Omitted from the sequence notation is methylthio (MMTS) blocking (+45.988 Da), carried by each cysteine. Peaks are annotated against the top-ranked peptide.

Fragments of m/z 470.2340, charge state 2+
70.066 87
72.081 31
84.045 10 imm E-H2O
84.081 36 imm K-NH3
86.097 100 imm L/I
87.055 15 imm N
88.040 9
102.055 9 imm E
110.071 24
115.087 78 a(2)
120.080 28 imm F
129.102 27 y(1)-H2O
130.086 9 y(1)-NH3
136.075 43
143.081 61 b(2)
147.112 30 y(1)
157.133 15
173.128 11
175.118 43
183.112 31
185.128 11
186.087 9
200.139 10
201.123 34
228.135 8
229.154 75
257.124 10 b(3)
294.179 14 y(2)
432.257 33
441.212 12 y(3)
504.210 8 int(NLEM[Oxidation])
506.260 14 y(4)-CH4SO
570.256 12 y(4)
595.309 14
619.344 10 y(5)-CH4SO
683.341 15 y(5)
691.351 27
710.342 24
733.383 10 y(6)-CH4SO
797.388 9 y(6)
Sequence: AANLEM[Oxidation]FK
P(correct): 0.99
Other contenders: none in contention
PTMs: oxidation on M6; Elemental formula: C41H66N10O13S; Calculated mass: 938.4532 Da; Error: +0.3 ppm; Matched intensity: 49%; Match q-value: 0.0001; From protein: Transcriptional repressor p66-beta (GATAD2B, Q8WXI9); Taxon: Homo sapiens; Stretches of unproven order: none

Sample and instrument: The biological material was derived from Homo sapiens. Sample conditions: strain: HEK293T; material: cells (anti-FLAG immunoprecipitate); time: 48 h after transfection; extract: glycine eluate, trypsin digest. The proteins were cleaved with trypsin. For these measurements the instrument was Q Exactive and fragmentation was done by HCD.